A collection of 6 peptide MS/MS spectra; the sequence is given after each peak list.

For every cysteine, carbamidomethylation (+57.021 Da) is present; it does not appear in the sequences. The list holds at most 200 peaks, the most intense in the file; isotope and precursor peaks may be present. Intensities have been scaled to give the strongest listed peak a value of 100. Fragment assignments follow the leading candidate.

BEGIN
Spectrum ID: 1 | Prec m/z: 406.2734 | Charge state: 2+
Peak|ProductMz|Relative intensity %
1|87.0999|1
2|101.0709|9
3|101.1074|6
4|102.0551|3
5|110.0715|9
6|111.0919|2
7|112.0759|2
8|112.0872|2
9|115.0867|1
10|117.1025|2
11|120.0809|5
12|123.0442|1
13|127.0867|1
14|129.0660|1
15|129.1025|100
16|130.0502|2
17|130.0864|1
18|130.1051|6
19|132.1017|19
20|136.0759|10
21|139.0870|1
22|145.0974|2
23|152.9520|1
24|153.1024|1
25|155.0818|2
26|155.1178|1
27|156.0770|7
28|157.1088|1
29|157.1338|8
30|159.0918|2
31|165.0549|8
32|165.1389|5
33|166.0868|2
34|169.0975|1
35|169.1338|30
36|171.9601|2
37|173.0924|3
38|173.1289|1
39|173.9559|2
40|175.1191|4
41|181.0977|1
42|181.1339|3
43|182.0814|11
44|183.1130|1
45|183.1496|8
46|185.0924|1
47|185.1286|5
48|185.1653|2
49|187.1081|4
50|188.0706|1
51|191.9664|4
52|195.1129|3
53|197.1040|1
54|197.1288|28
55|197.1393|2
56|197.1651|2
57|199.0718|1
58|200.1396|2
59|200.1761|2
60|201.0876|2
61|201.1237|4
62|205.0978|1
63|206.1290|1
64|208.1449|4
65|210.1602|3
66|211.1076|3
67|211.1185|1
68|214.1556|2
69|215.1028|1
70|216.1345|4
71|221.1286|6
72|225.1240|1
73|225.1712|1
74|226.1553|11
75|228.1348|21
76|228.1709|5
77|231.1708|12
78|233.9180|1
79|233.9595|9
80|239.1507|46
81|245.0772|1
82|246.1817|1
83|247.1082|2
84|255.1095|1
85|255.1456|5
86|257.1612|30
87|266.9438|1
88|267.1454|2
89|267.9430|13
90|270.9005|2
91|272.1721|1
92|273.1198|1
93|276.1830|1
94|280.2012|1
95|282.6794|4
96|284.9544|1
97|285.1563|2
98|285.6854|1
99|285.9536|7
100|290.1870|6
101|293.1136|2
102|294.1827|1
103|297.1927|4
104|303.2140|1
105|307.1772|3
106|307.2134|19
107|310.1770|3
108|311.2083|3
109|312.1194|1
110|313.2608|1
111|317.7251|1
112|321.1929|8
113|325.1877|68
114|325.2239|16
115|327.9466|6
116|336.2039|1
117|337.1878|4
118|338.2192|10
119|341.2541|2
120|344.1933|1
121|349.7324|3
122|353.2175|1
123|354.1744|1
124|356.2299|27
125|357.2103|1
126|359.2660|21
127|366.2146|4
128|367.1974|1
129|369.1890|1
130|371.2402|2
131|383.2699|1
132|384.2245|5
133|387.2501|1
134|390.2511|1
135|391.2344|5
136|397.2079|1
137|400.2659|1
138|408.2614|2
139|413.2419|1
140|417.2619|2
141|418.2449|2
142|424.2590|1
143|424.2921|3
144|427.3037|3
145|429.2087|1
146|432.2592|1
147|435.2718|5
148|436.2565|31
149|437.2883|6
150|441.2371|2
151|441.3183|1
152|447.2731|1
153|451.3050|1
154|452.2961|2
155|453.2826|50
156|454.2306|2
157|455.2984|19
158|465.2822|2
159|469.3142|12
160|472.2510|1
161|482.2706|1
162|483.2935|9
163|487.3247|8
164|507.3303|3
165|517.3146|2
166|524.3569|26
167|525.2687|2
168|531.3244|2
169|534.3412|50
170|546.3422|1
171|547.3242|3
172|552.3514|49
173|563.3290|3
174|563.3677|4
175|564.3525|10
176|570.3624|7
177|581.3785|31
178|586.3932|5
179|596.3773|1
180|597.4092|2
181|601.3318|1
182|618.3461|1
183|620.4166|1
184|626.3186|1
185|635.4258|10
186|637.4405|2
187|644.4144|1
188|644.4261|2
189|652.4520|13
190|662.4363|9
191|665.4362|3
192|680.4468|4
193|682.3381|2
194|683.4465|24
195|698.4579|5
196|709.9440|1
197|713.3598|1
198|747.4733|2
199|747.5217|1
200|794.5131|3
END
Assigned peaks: 132.10 -> y1 | 231.17 -> y2 | 359.27 -> y3 | 487.32 -> y4 | 586.39 -> y5 | 683.45 -> y6 | 226.16 -> b2 | 325.22 -> b3 | 453.28 -> b4 | 581.38 -> b5 | 680.45 -> b6 | 341.25 -> y3-H2O | 469.31 -> y4-H2O | 208.14 -> b2-H2O | 307.21 -> b3-H2O | 435.27 -> b4-H2O | 436.26 -> b4-NH3 | 563.37 -> b5-H2O | 564.35 -> b5-NH3 | 282.68 -> b5-NH3++ | 662.44 -> b6-H2O | 101.11 -> a1 | 652.45 -> a6 | 325.19 -> internal-PVQ | 356.23 -> internal-VQK | 455.30 -> internal-VQKV | 552.35 -> internal-PVQKV | 101.07 -> Q immonium
First choice: KPVQKVL (99%)
Error: -0.6 ppm; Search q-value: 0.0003; Order not shown by the fragments: none

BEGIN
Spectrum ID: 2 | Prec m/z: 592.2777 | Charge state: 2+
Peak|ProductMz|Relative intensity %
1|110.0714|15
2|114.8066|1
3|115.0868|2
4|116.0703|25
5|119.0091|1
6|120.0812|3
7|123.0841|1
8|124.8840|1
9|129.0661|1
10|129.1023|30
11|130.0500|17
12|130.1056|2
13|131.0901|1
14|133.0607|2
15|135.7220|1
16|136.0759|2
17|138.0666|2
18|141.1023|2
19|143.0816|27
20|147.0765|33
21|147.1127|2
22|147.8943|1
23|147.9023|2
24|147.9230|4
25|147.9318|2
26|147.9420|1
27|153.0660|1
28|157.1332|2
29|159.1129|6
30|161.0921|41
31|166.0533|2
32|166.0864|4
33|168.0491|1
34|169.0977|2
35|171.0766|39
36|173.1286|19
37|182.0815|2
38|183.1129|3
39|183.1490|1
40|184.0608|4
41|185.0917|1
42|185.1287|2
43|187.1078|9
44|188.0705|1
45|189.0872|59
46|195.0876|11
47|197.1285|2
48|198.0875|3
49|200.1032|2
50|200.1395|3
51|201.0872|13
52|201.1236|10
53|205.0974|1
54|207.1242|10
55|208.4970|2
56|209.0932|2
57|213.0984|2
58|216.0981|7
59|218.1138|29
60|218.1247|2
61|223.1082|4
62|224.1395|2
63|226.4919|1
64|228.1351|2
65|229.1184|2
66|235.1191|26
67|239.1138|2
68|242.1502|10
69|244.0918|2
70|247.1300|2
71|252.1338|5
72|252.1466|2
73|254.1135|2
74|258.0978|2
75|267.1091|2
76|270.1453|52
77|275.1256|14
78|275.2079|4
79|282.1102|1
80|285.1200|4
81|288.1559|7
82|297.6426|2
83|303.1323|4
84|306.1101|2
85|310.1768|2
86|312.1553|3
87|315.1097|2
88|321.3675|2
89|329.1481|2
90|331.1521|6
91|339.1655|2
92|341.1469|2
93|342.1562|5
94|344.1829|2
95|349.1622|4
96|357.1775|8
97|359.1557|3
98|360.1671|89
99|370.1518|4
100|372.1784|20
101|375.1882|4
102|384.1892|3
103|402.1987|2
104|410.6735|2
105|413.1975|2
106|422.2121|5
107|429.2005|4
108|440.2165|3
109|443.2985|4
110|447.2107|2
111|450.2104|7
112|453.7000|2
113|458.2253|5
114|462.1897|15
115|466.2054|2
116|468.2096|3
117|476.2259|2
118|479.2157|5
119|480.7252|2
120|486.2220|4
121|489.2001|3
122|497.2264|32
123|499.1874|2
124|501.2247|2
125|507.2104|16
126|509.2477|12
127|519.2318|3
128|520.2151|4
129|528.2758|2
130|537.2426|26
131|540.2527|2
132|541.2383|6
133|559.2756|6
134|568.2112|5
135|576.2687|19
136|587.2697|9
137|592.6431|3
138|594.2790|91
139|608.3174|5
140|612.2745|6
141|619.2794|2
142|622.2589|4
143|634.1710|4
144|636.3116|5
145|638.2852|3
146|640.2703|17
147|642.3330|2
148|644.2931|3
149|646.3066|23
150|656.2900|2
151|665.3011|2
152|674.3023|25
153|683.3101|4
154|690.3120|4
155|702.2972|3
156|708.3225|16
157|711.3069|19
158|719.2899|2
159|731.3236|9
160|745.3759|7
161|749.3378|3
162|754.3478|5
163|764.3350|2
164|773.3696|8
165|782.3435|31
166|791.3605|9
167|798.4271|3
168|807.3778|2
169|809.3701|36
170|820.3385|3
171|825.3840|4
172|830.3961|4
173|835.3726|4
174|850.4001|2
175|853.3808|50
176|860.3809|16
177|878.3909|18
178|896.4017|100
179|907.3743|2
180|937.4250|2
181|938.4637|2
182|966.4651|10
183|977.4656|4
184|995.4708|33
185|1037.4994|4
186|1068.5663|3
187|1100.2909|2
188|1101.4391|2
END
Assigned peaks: 166.09 -> y1 | 223.11 -> y2 | 360.17 -> y3 | 497.23 -> y4 | 594.28 -> y5 | 297.64 -> y5++ | 708.32 -> y6 | 809.37 -> y7 | 896.40 -> y8 | 995.47 -> y9 | 189.09 -> b2 | 288.16 -> b3 | 375.19 -> b4 | 205.10 -> y2-H2O | 342.16 -> y3-H2O | 479.22 -> y4-H2O | 791.36 -> y7-H2O | 878.39 -> y8-H2O | 977.47 -> y9-H2O | 540.25 -> y10-NH3++ | 171.08 -> b2-H2O | 270.15 -> b3-H2O | 357.18 -> b4-H2O | 458.23 -> b5-H2O | 501.22 -> b10-NH3++ | 161.09 -> a2 | 159.11 -> internal-VS-CO | 169.10 -> internal-VS-H2O | 173.13 -> internal-TV-CO | 183.11 -> internal-TV-H2O | 187.11 -> internal-VS | 195.09 -> internal-HG | 198.09 -> internal-TN-H2O | 201.12 -> internal-TV | 207.12 -> internal-PH-CO | 216.10 -> internal-TN | 235.12 -> internal-PH | 247.13 -> internal-HH-CO | 275.13 -> internal-HH | 285.12 -> internal-STN-H2O | 303.13 -> internal-STN | 349.16 -> internal-NPH | 372.18 -> internal-PHH | 402.20 -> internal-VSTN | 429.20 -> internal-PHHG | 450.21 -> internal-TNPH | 486.22 -> internal-NPHH | 110.07 -> H immonium | 120.08 -> F immonium
First choice: STVSTNPHHGF (99%)
Error: -0.8 ppm; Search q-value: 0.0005; Order not shown by the fragments: S1-T2

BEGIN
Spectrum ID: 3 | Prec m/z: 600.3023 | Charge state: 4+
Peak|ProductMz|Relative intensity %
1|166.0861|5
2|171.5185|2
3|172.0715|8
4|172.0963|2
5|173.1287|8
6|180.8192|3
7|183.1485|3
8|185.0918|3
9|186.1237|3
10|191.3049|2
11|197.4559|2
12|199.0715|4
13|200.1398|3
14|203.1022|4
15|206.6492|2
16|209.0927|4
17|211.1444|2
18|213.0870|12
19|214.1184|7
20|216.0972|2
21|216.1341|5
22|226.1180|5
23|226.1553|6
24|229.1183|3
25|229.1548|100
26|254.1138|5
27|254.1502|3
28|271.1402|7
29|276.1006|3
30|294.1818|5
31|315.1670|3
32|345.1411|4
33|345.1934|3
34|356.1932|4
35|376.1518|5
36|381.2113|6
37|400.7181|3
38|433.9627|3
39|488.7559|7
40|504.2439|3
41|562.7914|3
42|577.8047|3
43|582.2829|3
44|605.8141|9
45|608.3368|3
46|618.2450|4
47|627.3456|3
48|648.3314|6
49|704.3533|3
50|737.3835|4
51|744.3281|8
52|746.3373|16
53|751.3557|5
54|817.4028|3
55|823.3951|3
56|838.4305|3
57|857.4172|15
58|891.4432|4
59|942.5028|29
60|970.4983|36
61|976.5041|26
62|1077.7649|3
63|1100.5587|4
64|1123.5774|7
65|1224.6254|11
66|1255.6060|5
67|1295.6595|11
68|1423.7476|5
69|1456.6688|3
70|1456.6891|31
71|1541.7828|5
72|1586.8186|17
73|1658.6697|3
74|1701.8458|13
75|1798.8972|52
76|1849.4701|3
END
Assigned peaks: 166.09 -> y1 | 751.36 -> y5 | 976.50 -> y7 | 488.76 -> y7++ | 1123.58 -> y8 | 1224.63 -> y9 | 1295.66 -> y10 | 648.33 -> y10++ | 1423.75 -> y11 | 1586.82 -> y12 | 1701.85 -> y13 | 1798.90 -> y14 | 172.07 -> b2 | 271.14 -> b3 | 891.44 -> y14-NH3++ | 254.11 -> b3-NH3 | 376.15 -> internal-PDY | 504.24 -> internal-PDYK
First choice: NGVESLPDYKATFPKWRENF (99%)
Error: +2.0 ppm; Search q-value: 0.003; Order not shown by the fragments: N1-G2, E4-L6, P14-K15, W16-N19

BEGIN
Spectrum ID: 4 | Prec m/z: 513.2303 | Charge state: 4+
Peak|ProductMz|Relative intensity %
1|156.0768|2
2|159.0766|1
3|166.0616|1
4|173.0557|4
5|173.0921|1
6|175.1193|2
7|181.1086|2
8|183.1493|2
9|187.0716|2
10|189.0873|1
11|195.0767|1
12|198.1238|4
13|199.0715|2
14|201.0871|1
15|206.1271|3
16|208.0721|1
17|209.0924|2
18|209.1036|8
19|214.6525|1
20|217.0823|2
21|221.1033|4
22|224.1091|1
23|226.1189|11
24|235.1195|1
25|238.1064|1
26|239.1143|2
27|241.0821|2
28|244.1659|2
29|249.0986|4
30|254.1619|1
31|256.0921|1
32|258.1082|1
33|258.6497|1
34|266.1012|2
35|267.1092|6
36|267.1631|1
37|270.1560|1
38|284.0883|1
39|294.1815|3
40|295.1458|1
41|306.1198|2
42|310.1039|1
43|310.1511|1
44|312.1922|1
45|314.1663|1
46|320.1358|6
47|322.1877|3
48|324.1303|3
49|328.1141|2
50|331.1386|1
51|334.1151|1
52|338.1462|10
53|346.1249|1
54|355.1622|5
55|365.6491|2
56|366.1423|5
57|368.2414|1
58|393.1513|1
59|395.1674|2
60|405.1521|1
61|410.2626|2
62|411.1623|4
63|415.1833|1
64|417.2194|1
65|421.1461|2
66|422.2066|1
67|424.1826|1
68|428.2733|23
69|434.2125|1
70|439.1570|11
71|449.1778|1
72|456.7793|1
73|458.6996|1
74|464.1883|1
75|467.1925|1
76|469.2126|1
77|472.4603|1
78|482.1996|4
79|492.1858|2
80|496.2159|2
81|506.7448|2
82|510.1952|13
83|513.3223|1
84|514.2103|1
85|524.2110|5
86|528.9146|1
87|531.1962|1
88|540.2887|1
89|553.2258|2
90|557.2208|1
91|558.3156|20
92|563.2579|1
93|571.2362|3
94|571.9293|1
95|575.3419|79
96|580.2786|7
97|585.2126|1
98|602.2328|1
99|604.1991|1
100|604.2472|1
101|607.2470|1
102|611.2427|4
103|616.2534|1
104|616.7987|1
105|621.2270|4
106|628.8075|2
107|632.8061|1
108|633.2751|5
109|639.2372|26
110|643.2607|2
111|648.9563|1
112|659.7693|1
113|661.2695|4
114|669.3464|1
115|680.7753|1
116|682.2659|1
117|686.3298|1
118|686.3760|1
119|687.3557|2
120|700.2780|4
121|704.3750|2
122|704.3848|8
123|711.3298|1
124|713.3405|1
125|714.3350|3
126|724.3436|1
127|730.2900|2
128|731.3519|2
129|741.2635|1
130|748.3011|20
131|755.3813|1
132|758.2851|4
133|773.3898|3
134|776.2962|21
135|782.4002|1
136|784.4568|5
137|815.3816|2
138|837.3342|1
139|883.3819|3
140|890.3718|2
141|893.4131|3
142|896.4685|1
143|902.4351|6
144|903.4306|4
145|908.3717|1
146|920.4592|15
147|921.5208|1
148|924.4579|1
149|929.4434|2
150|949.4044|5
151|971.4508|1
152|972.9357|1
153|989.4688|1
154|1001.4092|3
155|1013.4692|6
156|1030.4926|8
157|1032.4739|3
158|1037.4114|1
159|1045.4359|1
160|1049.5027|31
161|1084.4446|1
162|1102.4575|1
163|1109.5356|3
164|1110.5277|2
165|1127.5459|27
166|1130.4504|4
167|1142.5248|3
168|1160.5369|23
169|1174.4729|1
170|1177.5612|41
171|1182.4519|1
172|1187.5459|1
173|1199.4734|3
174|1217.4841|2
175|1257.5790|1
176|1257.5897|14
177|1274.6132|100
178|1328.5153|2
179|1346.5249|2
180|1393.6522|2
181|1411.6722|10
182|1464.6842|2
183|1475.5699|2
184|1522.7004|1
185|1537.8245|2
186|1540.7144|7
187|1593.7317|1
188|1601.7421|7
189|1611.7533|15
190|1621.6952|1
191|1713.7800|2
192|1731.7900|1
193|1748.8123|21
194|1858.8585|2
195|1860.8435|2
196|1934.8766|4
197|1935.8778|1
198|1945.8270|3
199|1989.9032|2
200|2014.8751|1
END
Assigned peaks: 322.19 -> y2 | 575.34 -> y4 | 704.38 -> y5 | 417.22 -> y6++ | 920.46 -> y7 | 1049.50 -> y8 | 1177.56 -> y9 | 1274.61 -> y10 | 1411.67 -> y11 | 1540.71 -> y12 | 1611.75 -> y13 | 1748.81 -> y14 | 1934.88 -> y16 | 173.06 -> b2 | 439.16 -> b4 | 510.20 -> b5 | 639.24 -> b6 | 776.30 -> b7 | 1001.41 -> b9 | 1130.45 -> b10 | 1217.48 -> b11 | 1346.52 -> b12 | 1475.57 -> b13 | 558.32 -> y4-NH3 | 686.38 -> y5-H2O | 687.36 -> y5-NH3 | 1032.47 -> y8-NH3 | 1160.54 -> y9-NH3 | 580.28 -> y9-H2O++ | 1257.59 -> y10-NH3 | 628.81 -> y10-H2O++ | 1393.65 -> y11-H2O | 1522.70 -> y12-H2O | 1593.73 -> y13-H2O | 1731.79 -> y14-NH3 | 1860.84 -> y15-NH3 | 284.09 -> b3-H2O | 421.15 -> b4-H2O | 492.19 -> b5-H2O | 621.23 -> b6-H2O | 758.29 -> b7-H2O | 557.22 -> b10-NH3++ | 1199.47 -> b11-H2O | 1328.52 -> b12-H2O | 411.16 -> a4 | 482.20 -> a5 | 611.24 -> a6 | 748.30 -> a7 | 1102.46 -> a10 | 159.08 -> internal-GE-CO | 173.09 -> internal-AE-CO | 181.11 -> internal-HA-CO | 187.07 -> internal-GE | 189.09 -> internal-ES-CO | 198.12 -> internal-PQ-CO | 199.07 -> internal-ES-H2O | 201.09 -> internal-AE | 209.10 -> internal-HA | 217.08 -> internal-ES | 226.12 -> internal-PQ | 235.12 -> internal-HP | 239.11 -> internal-EH-CO | 249.10 -> internal-EH-H2O | 254.16 -> internal-PR | 258.11 -> internal-QE | 267.11 -> internal-EH | 306.12 -> internal-GEH-H2O | 320.14 -> internal-EHA-H2O | 324.13 -> internal-GEH | 328.11 -> internal-ESE-H2O | 338.15 -> internal-EHA | 346.12 -> internal-ESE | 355.16 -> internal-PQE | 395.17 -> internal-GEHA | 410.26 -> internal-PRR | 467.19 -> internal-EHAE | 571.24 -> internal-PQESE | 700.28 -> internal-PQESEE | 1935.88 -> y16 isotope
First choice: DGEHAEHPQESEEPRRF (99%)
Error: -0.8 ppm; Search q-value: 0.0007; Order not shown by the fragments: P14-R15, R16-F17

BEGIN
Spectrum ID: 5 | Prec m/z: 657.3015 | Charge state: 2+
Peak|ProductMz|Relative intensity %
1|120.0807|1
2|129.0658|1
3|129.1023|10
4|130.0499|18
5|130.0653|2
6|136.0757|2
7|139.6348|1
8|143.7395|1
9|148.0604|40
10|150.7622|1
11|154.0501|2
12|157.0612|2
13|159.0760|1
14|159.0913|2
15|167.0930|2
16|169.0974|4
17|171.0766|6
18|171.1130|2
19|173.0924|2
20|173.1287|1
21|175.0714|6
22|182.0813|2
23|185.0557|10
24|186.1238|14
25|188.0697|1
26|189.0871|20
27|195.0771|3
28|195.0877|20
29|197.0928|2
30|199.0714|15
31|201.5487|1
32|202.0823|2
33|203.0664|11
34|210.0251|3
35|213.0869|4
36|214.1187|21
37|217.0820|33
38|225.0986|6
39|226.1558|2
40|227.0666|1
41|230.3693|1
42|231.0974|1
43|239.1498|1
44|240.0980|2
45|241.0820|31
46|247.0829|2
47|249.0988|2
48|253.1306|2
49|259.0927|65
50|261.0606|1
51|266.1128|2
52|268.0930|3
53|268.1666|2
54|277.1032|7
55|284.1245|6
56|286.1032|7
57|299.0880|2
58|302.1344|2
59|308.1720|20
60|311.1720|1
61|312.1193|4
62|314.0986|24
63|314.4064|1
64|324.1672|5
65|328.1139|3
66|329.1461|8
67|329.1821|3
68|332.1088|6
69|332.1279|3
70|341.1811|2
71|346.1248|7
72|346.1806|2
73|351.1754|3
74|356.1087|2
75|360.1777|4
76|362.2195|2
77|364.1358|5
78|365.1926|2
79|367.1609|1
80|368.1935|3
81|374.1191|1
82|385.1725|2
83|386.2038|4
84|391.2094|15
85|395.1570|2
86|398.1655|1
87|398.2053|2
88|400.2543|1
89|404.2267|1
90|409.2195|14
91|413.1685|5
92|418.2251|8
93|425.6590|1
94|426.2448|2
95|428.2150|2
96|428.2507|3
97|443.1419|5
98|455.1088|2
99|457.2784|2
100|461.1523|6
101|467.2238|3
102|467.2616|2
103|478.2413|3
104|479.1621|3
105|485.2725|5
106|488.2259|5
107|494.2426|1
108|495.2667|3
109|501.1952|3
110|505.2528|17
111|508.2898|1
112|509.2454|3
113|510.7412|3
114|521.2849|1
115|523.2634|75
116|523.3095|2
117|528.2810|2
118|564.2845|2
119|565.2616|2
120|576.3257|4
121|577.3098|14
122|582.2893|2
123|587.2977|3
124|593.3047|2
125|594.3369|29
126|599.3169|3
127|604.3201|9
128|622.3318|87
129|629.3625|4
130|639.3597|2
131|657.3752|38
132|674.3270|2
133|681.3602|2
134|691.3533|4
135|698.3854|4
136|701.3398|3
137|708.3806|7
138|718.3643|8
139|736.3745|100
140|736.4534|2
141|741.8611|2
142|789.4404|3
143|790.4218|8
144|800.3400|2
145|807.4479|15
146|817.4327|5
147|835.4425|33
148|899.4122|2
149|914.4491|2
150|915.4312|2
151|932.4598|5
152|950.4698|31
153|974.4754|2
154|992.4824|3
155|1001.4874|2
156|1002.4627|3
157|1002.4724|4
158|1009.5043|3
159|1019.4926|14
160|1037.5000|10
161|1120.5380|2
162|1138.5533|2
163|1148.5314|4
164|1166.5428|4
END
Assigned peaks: 148.06 -> y1 | 277.10 -> y2 | 364.14 -> y3 | 479.16 -> y4 | 195.09 -> b2 | 308.17 -> b3 | 409.22 -> b4 | 523.26 -> b5 | 622.33 -> b6 | 736.37 -> b7 | 835.44 -> b8 | 418.23 -> b8++ | 950.47 -> b9 | 1037.50 -> b10 | 1166.54 -> b11 | 130.05 -> y1-H2O | 259.09 -> y2-H2O | 346.12 -> y3-H2O | 461.15 -> y4-H2O | 391.21 -> b4-H2O | 505.25 -> b5-H2O | 604.32 -> b6-H2O | 718.36 -> b7-H2O | 360.18 -> b7-NH3++ | 817.43 -> b8-H2O | 932.46 -> b9-H2O | 467.22 -> b9-NH3++ | 1019.49 -> b10-H2O | 510.74 -> b10-NH3++ | 1148.53 -> b11-H2O | 167.09 -> a2 | 495.27 -> a5 | 594.34 -> a6 | 708.38 -> a7 | 807.45 -> a8 | 1009.50 -> a10 | 1138.55 -> a11 | 171.11 -> internal-GL | 175.07 -> internal-DS-CO | 185.06 -> internal-DS-H2O | 186.12 -> internal-NV-CO | 189.09 -> internal-SE-CO | 199.07 -> internal-SE-H2O | 203.07 -> internal-DS | 214.12 -> internal-NV | 217.08 -> internal-SE | 284.12 -> internal-VDS-H2O | 302.13 -> internal-VDS | 311.17 -> internal-LTN-H2O | 314.10 -> internal-DSE-H2O | 329.15 -> internal-NVD | 329.18 -> internal-LTN | 332.11 -> internal-DSE | 386.20 -> internal-GLTN | 428.22 -> internal-VNVD | 428.25 -> internal-LTNV
First choice: HGLTNVNVDSEE (99%)
Error: -0.8 ppm; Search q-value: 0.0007; Order not shown by the fragments: H1-G2

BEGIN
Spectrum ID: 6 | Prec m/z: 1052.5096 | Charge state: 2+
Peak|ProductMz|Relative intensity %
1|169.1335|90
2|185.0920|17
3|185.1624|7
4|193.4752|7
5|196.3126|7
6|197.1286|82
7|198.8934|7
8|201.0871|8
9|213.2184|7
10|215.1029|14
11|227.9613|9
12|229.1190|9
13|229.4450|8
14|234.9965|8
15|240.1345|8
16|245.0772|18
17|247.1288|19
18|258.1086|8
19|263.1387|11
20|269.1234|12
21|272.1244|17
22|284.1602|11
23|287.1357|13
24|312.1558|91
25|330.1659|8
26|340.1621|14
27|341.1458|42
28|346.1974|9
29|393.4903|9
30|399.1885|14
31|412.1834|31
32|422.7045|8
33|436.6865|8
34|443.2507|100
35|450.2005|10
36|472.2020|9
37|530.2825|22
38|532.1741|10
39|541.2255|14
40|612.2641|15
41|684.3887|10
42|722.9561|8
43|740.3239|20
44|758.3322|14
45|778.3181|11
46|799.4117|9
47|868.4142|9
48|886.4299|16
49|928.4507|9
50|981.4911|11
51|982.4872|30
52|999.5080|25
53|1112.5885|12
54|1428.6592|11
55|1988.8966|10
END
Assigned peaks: 247.13 -> y2 | 346.20 -> y3 | 443.25 -> y4 | 530.28 -> y5 | 287.14 -> b3 | 758.33 -> b8 | 886.43 -> b9 | 999.51 -> b10 | 1112.59 -> b11 | 229.12 -> y2-H2O | 269.12 -> b3-H2O | 340.16 -> b4-H2O | 341.15 -> b4-NH3 | 412.18 -> b5-NH3 | 541.23 -> b6-NH3 | 612.26 -> b7-NH3 | 740.32 -> b8-H2O | 868.41 -> b9-H2O | 982.49 -> b10-NH3 | 169.13 -> internal-PV-CO | 185.09 -> internal-SP | 197.13 -> internal-PV | 201.09 -> internal-AE | 215.10 -> internal-VD | 245.08 -> internal-DE | 272.12 -> internal-AAE | 284.16 -> internal-SPV | 312.16 -> internal-PVD | 399.19 -> internal-SPVD
First choice: QSAAAEAEKILDEMSSPVDL (90%)
Error: +0.2 ppm; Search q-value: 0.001; Order not shown by the fragments: Q1-A3, A4-E8, D12-S15, D19-L20

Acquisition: The biological material was derived from Caenorhabditis elegans. Enzyme used for proteolysis: chymotrypsin.